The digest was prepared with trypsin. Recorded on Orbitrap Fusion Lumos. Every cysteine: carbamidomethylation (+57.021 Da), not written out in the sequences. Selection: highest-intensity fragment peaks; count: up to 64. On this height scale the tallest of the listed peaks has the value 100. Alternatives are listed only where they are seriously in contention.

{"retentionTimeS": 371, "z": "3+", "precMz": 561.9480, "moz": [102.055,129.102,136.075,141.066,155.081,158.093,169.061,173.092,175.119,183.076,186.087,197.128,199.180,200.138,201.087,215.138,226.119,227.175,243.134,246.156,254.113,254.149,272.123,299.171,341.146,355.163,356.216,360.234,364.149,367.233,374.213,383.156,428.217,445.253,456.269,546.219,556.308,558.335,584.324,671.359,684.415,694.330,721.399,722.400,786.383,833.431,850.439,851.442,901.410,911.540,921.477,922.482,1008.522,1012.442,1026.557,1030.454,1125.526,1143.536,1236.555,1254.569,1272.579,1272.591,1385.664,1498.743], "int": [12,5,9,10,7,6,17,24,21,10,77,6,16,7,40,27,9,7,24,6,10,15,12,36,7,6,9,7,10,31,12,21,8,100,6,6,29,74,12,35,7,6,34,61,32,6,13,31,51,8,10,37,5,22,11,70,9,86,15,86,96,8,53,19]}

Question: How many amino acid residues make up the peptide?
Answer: The peptide has 15 residues.

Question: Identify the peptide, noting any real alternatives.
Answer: ANLIELEDDSHSGKR
Chance of being right: 99%

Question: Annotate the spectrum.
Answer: [(102.055, "imm(E)"), (158.093, "a2"), (169.061, "b2-NH3"), (175.119, "y1"), (186.087, "b2"), (199.180, "int. LI-CO"), (215.138, "int. IE-CO"), (227.175, "int. LI"), (243.134, "int. IE"), (299.171, "b3"), (356.216, "int. LIE"), (360.234, "y3"), (584.324, "y5"), (671.359, "y6"), (786.383, "y7"), (901.410, "y8"), (1012.442, "y9-H2O"), (1030.454, "y9"), (1125.526, "y10-H2O"), (1143.536, "y10"), (1254.569, "y11-H2O"), (1272.579, "y11"), (1385.664, "y12"), (1498.743, "y13")]